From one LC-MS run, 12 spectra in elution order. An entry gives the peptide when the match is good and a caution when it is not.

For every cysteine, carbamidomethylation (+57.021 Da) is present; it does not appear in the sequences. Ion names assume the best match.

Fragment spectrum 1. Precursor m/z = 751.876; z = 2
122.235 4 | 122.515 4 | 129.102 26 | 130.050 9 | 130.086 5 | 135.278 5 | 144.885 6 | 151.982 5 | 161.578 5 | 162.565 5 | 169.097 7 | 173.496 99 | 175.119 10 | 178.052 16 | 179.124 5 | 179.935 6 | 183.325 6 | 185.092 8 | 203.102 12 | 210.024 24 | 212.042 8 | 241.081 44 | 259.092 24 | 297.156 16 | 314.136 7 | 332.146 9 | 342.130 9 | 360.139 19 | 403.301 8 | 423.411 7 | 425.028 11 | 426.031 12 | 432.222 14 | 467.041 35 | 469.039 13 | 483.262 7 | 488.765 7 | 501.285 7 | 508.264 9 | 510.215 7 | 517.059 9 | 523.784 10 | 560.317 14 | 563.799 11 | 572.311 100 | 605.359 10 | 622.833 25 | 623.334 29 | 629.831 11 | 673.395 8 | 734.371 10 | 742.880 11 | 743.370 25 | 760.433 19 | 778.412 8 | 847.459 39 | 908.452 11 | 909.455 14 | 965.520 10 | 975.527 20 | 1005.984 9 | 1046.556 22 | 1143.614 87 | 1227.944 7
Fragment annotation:
175.119: y_1+
432.222: y_3+
560.317: y_4+
673.395: y_5+
760.433: y_6+
847.459: y_7+
975.527: y_8+
1046.556: y_9+
523.784: y_9++
1143.614: y_10+
572.311: y_10++
622.833: y_11++
130.050: b_1+
259.092: b_2+
360.139: b_3+
563.799: y_10-NH3++
241.081: b_2-H2O+
342.130: b_3-H2O+
510.215: b_5-H2O+
332.146: a_3+
742.880: prec-H2O++
743.370: prec-NH3++
169.097: internal PA
297.156: internal PAQ
623.334: y_11++ M+1
Peptide call: (ac)-SETPAQSSIKQER
Estimated probability: 99%
Modifications: acetylation on the N-terminus
Formula: C61H103N19O25
Calculated mass: 1501.7373 Da
Share of listed intensity explained: 55%
Protein match: Transcription factor ETV6 (Etv6, P97360)
Taxon: Mus musculus

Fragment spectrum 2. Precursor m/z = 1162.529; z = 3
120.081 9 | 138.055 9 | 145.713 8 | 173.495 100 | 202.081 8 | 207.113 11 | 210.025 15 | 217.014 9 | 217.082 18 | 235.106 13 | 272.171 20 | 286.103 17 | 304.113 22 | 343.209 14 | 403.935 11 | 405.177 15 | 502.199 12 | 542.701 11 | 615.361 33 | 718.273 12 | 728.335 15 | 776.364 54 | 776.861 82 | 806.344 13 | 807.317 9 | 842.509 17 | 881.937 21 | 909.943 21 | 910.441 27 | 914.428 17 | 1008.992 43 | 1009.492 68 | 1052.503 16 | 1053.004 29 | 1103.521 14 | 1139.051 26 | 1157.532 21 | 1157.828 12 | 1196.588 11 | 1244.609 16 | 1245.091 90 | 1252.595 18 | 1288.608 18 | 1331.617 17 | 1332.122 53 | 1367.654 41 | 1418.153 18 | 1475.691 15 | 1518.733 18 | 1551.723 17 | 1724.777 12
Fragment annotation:
272.171: y_2+
343.209: y_3+
615.361: y_6+
1252.595: y_11+
1367.654: y_12+
1551.723: y_14+
776.364: y_14++
909.943: y_17++
1008.992: y_19++
1052.503: y_20++
1244.609: y_24++
1331.617: y_26++
217.082: b_2+
304.113: b_3+
286.103: b_3-H2O+
806.344: b_8-H2O+
807.317: b_8-NH3+
120.081: imm F
776.861: y_14++ M+1
910.441: y_17++ M+1
1009.492: y_19++ M+1
1053.004: y_20++ M+1
Peptide call: TDSFSNTASSPDATSPTGPLPSDQHQEDSGKAPR
Estimated probability: 90%
Modifications: none
Formula: C143H221N43O59
Calculated mass: 3484.5615 Da
Share of listed intensity explained: 50%
Protein match: Rho GTPase-activating protein 25 (Arhgap25, Q8BYW1)
Taxon: Mus musculus

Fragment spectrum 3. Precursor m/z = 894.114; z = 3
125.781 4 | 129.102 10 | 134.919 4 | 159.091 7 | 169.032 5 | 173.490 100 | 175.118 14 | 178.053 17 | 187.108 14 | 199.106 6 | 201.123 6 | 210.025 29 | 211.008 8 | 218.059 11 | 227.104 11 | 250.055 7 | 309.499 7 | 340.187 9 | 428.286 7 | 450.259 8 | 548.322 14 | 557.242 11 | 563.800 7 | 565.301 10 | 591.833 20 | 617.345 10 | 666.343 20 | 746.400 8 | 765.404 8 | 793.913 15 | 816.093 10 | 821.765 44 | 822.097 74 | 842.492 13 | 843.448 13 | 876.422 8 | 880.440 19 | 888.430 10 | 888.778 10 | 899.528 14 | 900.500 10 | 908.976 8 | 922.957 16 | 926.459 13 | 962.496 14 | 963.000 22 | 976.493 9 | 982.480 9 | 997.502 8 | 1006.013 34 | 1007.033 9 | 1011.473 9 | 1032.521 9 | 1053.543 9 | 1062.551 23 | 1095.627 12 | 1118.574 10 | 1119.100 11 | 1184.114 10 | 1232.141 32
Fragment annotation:
175.118: y_1+
617.345: y_5+
842.492: y_7+
899.528: y_8+
450.259: y_8++
1095.627: y_10+
548.322: y_10++
591.833: y_11++
765.404: y_14++
793.913: y_15++
843.448: y_16++
962.496: y_18++
1006.013: y_19++
1062.551: y_20++
1119.100: y_21++
1232.141: y_23++
821.765: y_23+++
218.059: b_2+
557.242: b_5+
997.502: y_19-NH3++
1053.543: y_20-H2O++
888.430: prec-NH3+++
340.187: internal PEI
822.097: y_23+++ M+1
963.000: y_18++ M+1
Peptide call: GCPEIISHTVGMSESPVGPKPTMLR
Estimated probability: 99%
Modifications: only the fixed ones
Formula: C114H190N32O36S3
Calculated mass: 2679.3183 Da
Share of listed intensity explained: 50%
Protein match: Tensin-3 (Tns3, Q5SSZ5)
Taxon: Mus musculus

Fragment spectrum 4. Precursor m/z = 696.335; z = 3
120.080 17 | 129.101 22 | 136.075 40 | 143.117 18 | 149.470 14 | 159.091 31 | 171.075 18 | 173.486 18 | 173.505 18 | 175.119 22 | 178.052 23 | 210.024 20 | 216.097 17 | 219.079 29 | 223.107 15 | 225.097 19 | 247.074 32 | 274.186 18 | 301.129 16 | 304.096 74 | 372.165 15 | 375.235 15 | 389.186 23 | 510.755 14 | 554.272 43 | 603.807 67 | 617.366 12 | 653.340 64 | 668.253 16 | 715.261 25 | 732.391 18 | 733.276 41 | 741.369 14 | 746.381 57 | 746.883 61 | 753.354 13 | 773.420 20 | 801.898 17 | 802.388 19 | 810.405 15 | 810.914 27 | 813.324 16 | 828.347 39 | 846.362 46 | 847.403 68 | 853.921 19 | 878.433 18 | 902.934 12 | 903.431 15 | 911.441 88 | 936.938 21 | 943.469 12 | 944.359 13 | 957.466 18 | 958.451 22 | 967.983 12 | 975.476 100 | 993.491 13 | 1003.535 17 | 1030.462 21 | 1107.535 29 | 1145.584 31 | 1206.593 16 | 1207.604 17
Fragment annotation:
175.119: y_1+
773.420: y_6+
975.476: y_16++
301.129: b_2+
813.324: b_6+
120.080: imm F
136.075: imm Y
Peptide call: HYFYSDLPAGYQITQQR
Estimated probability: 45%
Probable co-eluting peptide: DMGIQDDELSLR (2+), giving b_2+ 247.074, b_3+ 304.096, y_3+ 375.235, y_6+ 732.391, y_10+ 1145.584

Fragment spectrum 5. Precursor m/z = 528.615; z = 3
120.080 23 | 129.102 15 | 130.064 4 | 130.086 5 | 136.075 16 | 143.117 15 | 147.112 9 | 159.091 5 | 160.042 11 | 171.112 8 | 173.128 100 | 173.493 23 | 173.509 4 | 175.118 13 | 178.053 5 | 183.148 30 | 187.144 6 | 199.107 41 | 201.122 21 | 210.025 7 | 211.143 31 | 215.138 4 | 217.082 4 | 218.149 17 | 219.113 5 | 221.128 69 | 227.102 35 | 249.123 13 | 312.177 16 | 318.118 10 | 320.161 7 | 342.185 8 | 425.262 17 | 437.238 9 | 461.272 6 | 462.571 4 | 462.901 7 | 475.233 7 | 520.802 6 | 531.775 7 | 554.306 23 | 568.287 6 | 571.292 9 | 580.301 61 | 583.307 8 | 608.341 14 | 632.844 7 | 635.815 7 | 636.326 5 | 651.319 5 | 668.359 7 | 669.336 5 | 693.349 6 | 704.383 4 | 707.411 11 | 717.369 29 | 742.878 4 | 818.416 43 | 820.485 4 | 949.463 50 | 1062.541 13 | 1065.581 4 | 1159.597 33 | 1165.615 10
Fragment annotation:
147.112: y_1+
218.149: y_2+
461.272: y_4+
608.341: y_5+
707.411: y_6+
820.485: y_7+
1165.615: y_10+
583.307: y_10++
632.844: y_11++
668.359: y_12++
249.123: b_2+
320.161: b_3+
129.102: y_1-H2O+
130.086: y_1-NH3+
201.122: y_2-NH3+
221.128: a_2+
120.080: imm F
Peptide call: TFAVTDELVFKDAK
Estimated probability: 99%
Modifications: none
Formula: C73H114N16O23
Calculated mass: 1582.8243 Da
Share of listed intensity explained: 24%
Protein match: Coiled-coil domain-containing protein 22 (Ccdc22, Q9JIG7)
Taxon: Mus musculus
Probable co-eluting peptide: SLPEPLMTYELHR (3+), giving y_1+ 175.118, y_2+ 312.177, y_3+ 425.262, y_4+ 554.306, y_5+ 717.369, y_6+ 818.416, y_8+ 1062.541, y_9+ 1159.597

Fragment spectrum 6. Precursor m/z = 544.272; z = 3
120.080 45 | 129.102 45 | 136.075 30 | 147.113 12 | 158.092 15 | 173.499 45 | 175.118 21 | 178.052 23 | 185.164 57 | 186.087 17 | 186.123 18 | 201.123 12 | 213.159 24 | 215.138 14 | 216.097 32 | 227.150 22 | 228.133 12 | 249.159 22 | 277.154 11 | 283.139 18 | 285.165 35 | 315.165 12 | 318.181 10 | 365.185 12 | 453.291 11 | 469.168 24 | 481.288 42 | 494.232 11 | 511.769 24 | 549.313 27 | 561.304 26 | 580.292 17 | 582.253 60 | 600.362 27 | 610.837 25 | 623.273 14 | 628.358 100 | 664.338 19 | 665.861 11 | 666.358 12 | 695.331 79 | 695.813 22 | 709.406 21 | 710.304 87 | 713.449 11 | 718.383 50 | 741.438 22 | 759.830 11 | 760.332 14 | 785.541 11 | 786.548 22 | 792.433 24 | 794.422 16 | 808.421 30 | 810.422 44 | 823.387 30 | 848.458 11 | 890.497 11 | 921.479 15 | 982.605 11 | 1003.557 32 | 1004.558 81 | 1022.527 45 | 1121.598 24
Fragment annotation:
147.113: y_1+
365.185: y_3+
494.232: y_4+
623.273: y_5+
710.304: y_6+
823.387: y_7+
469.168: b_4+
582.253: b_5+
695.331: b_6+
808.421: b_7+
129.102: y_1-H2O+
Peptide call: DSHELLLLSEESMK
Estimated probability: 99%
Modifications: none
Formula: C69H115N17O26S
Calculated mass: 1629.7920 Da
Share of listed intensity explained: 23%
Protein match: Neutrophil cytosol factor 2 (Ncf2, O70145)
Taxon: Mus musculus
Probable co-eluting peptide: RQPVFISQVVTEKDFLNR (4+), giving y_1+ 175.118, b_2+ 285.165, b_4+ 481.288, y_4+ 549.313, b_5+ 628.358, y_5+ 664.338, b_6+ 741.438, y_6+ 792.433, y_7+ 921.479, y_8+ 1022.527, y_9+ 1121.598

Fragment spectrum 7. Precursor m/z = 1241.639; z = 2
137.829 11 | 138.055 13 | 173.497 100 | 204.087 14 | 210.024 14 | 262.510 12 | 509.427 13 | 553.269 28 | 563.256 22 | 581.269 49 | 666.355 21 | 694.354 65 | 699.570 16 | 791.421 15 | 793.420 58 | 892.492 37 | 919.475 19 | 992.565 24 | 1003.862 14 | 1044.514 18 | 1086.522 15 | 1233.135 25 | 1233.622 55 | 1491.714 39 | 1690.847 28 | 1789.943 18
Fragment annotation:
791.421: y_6+
919.475: y_7+
1491.714: y_12+
581.269: b_5+
694.354: b_6+
793.420: b_7+
892.492: b_8+
563.256: b_5-H2O+
553.269: a_5+
666.355: a_6+
1233.135: prec-NH3++
Peptide call: LENSHLVVVNSLEEQNFLQNR
Estimated probability: 90%
Modifications: none
Formula: C107H172N32O36
Calculated mass: 2481.2612 Da
Share of listed intensity explained: 51%

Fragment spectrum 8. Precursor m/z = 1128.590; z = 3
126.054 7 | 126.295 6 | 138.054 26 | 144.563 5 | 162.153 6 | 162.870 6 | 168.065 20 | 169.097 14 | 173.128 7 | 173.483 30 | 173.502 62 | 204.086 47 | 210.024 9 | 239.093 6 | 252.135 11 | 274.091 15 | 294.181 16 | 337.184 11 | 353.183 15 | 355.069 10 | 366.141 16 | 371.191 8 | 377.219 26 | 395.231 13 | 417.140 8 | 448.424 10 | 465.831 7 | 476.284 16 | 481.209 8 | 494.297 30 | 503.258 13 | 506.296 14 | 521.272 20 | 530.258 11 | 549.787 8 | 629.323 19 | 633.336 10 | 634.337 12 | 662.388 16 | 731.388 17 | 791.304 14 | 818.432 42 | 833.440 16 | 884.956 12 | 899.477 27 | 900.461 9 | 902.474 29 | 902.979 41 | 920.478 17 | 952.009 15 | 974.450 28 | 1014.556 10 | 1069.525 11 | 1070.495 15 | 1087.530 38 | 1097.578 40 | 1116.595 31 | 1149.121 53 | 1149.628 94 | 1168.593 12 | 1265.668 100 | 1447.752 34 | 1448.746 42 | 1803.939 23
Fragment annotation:
634.337: y_6+
731.388: y_7+
899.477: y_9+
1097.578: y_11+
1265.668: y_13+
633.336: y_13++
818.432: y_17++
1803.939: y_19+
902.474: y_19++
952.009: y_20++
1149.121: y_24++
530.258: b_5+
629.323: b_6+
974.450: b_9+
1087.530: b_10+
169.097: b_2-H2O+
1069.525: b_10-H2O+
1070.495: b_10-NH3+
294.181: internal PPV
371.191: internal PATT
395.231: internal PPVT
494.297: internal PPVTV
902.979: y_19++ M+1
1149.628: y_24++ M+1
Peptide call: VSSQQVSEELPPVTVPAPATTPAPTPAPASMAVR
Estimated probability: 90%
Modifications: none
Formula: C148H243N39O49S
Calculated mass: 3382.7443 Da
Share of listed intensity explained: 52%

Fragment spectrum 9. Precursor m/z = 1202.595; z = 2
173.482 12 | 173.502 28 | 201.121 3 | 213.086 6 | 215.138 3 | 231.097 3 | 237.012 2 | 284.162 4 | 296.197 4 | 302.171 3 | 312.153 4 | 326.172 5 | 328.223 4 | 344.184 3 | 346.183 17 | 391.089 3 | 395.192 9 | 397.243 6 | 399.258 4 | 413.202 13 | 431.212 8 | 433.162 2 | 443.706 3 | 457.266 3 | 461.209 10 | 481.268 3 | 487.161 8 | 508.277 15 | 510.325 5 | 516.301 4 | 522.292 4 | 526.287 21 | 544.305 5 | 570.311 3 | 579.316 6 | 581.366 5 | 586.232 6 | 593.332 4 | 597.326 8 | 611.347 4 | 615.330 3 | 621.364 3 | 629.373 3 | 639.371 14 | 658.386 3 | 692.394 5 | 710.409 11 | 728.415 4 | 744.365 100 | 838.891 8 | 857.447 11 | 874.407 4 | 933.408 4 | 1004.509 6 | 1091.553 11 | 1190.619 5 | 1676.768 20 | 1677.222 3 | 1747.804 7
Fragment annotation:
346.183: y_4+
461.209: y_5+
744.365: y_8+
857.447: y_9+
1004.509: y_10+
1091.553: y_11+
1190.619: y_12+
1676.768: y_16+
838.891: y_16++
1747.804: y_17+
874.407: y_17++
231.097: b_2+
431.212: b_4+
544.305: b_5+
728.415: b_7+
213.086: b_2-H2O+
312.153: b_3-H2O+
413.202: b_4-H2O+
526.287: b_5-H2O+
639.371: b_6-H2O+
710.409: b_7-H2O+
302.171: a_3+
516.301: a_5+
201.121: internal TV
215.138: internal TL
284.162: internal PSV
328.223: internal TLL
397.243: internal IPSV
399.258: internal TLLA
487.161: internal PNCD
586.232: internal PNCDV
Peptide call: ETVTLLAPNCDVSFIPSVDGGGR
Estimated probability: 99%
Modifications: only the fixed ones
Formula: C103H166N28O36S
Calculated mass: 2403.1740 Da
Share of listed intensity explained: 68%
Protein match: Hexokinase-3 (Hk3, Q3TRM8)
Taxon: Mus musculus

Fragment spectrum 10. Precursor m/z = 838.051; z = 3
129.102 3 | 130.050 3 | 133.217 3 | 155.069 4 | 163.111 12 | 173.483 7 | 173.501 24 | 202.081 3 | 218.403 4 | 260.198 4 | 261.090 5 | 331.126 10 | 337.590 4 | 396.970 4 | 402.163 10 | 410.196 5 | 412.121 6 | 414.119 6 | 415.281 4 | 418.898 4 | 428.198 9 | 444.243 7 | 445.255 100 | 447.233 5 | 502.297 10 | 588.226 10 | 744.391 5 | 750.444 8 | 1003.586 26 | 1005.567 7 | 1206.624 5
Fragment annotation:
260.198: y_2+
750.444: y_6+
1003.586: y_9+
502.297: y_9++
130.050: b_1+
331.126: b_3+
402.163: b_4+
588.226: b_6+
129.102: y_1-H2O+
445.255: y_8-NH3++
202.081: internal SN
261.090: internal ME
Peptide call: (ac)-SSNAGEWCLMESDPGVFTELIK
Estimated probability: 90%
Modifications: acetylation on the N-terminus
Formula: C109H166N26O38S2
Calculated mass: 2511.1298 Da
Share of listed intensity explained: 61%
Protein match: Ubiquitin carboxyl-terminal hydrolase isozyme L5 (Uchl5, Q9WUP7)
Taxon: Mus musculus

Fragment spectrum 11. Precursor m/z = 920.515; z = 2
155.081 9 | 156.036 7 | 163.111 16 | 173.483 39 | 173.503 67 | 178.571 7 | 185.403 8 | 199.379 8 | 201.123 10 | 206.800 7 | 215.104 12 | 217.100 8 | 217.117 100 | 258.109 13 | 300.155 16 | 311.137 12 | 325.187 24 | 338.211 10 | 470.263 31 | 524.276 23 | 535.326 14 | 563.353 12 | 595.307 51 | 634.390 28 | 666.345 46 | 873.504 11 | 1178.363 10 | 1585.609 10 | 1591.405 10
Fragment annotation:
217.117: y_2+
470.263: y_5+
338.211: b_3+
524.276: b_5+
595.307: b_6+
666.345: b_7+
155.081: internal PG
258.109: internal GEA
300.155: internal LGE
325.187: internal PVQ
535.326: internal PVQPL
563.353: internal PLVPGV
634.390: internal PVQPLV
Peptide call: (pyro)-QILGEAAAPVQPLVPGVPT
Estimated probability: 90%
Modifications: cyclisation to pyroglutamate on the N-terminus
Formula: C85H138N20O25
Calculated mass: 1839.0142 Da
Share of listed intensity explained: 61%
Protein match: ATP-binding cassette sub-family D member 1 (Abcd1, P48410)
Taxon: Mus musculus

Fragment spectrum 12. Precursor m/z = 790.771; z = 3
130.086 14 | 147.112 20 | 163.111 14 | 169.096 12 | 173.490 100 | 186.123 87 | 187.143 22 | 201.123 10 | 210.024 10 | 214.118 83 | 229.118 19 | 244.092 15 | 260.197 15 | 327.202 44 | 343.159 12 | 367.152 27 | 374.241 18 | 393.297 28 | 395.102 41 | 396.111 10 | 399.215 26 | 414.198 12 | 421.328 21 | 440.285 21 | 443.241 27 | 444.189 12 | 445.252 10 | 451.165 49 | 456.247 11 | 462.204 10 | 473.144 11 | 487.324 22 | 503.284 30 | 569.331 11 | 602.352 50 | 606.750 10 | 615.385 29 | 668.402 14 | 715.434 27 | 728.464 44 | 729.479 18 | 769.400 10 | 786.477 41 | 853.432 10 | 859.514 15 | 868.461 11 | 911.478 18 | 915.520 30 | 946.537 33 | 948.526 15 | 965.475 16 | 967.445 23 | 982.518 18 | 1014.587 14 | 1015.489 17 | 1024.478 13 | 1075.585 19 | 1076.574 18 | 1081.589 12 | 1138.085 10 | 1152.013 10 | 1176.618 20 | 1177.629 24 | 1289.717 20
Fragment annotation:
147.112: y_1+
260.197: y_2+
187.143: y_3++
487.324: y_4+
615.385: y_5+
728.464: y_6+
859.514: y_7+
946.537: y_8+
1075.585: y_9+
1176.618: y_10+
1289.717: y_11+
214.118: b_2+
327.202: b_3+
440.285: b_4+
569.331: b_5+
668.402: b_6+
911.478: b_8+
982.518: b_9+
1081.589: b_10+
130.086: y_1-NH3+
965.475: b_9-NH3+
1177.629: b_11-NH3+
186.123: a_2+
201.123: internal EV-CO
229.118: internal EV
244.092: internal NE
343.159: internal EVN
414.198: internal VNEA
456.247: internal LEVN
Peptide call: NVILEVNEAVLTESMIQNLIK
Estimated probability: 99%
Modifications: none
Formula: C104H180N26O34S
Calculated mass: 2369.2876 Da
Share of listed intensity explained: 47%
Protein match: Protein diaphanous homolog 1 (Diaph1, O08808)
Taxon: Mus musculus

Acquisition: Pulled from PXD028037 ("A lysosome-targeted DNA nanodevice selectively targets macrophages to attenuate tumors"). The sample material stems from Mus musculus. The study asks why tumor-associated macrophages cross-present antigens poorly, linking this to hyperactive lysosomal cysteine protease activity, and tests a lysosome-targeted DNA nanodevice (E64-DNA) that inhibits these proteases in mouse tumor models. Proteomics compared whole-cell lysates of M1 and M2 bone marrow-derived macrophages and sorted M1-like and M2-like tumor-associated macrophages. The protease used was trypsin. The fragmentation method was HCD, and the measurements were made on Orbitrap Fusion Lumos.